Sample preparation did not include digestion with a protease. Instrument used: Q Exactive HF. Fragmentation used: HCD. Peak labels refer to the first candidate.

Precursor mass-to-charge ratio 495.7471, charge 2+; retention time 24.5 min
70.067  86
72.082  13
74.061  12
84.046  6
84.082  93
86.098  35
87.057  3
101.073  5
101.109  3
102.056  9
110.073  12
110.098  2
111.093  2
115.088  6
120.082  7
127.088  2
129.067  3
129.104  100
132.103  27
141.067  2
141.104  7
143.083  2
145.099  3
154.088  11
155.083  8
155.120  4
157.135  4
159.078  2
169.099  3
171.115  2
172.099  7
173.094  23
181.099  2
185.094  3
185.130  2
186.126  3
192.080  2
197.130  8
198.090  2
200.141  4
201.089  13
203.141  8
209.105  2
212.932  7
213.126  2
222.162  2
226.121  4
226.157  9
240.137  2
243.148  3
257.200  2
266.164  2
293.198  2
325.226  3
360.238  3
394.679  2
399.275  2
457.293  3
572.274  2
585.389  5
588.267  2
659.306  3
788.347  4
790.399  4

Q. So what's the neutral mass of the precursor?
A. 989.480 Da [(m/z − 1.00728) × 2].

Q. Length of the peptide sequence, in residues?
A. Peptide length = 9 residues.

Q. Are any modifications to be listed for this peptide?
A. No, none.

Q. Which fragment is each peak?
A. {"y(1)+ +L": 132.103, "y(2)+ +A": 203.141, "y(7)+": 790.399, "b(2)+ +AE": 201.089, "b(5)+ +NKE": 572.274, "b(6)+ +S": 659.306, "b(7)+ +E": 788.347, "b(7)++": 394.679, "y(2)-H2O+": 185.130, "a(2)+": 173.094, "imm E-H2O": 84.046, "imm K-NH3": 84.082, "imm L/I": 86.098, "imm N": 87.057, "imm K": 101.109, "imm E": 102.056}

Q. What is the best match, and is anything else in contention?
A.
  AENKESEAL - almost certain, 99%

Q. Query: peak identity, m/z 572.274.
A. mz=572.274; ion=b(5)+; description=the first 5 residues (AENKE), charge 1+

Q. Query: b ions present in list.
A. b2, b5, b6 and b7.